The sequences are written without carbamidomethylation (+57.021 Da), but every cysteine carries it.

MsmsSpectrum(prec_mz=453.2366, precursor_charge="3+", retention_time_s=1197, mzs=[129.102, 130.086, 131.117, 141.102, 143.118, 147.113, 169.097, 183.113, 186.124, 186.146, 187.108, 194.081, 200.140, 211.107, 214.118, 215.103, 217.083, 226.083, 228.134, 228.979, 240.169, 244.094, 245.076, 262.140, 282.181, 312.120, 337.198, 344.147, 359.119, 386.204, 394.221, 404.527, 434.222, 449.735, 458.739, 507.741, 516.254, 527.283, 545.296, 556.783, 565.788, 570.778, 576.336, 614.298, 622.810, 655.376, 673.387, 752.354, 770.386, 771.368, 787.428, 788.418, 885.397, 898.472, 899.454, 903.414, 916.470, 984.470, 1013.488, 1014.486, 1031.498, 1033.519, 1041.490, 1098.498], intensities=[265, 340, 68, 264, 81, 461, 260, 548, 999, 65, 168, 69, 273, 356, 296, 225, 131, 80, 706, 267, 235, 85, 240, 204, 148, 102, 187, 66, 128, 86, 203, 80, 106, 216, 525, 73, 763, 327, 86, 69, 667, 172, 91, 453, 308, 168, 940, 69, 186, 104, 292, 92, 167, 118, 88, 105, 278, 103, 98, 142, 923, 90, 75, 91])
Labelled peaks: y1 (147.11) | y2 (262.14) | y4 (434.22) | y5 (576.34) | y6 (673.39) | y6^2 (337.20) | y7 (787.43) | y7^2 (394.22) | y8 (916.47) | y8^2 (458.74) | y9 (1031.50) | y9^2 (516.25) | y10^2 (565.79) | y11^2 (622.81) | b2 (228.13) | y1-18 (129.10) | y1-17 (130.09) | y6-18 (655.38) | y8-18 (898.47) | y8-17 (899.45) | y8-18^2 (449.74) | y9-18 (1013.49) | y9-17^2 (507.74) | y10-18^2 (556.78) | y11-17^2 (614.30) | b2-17 (211.11) | a2 (200.14) | internal NV-28 (186.12) | internal VD-28 (187.11) | internal NV (214.12) | internal VD (215.10) | internal DE-28 (217.08) | internal EN-18 (226.08) | internal PK(+14.02) (240.17) | internal EN (244.09) | internal DE (245.08) | internal VDE (344.15) | internal DEN (359.12) | internal PK(+14.02)TAD (527.28)
Ranked matches:
#1 LNVDENPK(+14.02)TADK 90%
Modifications: methylation on K8 | Formula: C57H96N16O22 | Monoisotopic mass: 1356.6885 Da | Precursor mass error: -0.4 ppm | Explained intensity: 78% | Backbone bonds with an ion: 10 of 11 | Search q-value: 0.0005 | Precursor neutral mass: 1356.688 Da | Order not fixed by the main ion series: T9-A10

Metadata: Sample details: organism: Metallosphaera javensis; material: whole cells; treatment: none (host monoculture). enzyme=trypsin. The mass spectrometer used was Orbitrap Exploris 480, with HCD as the fragmentation method.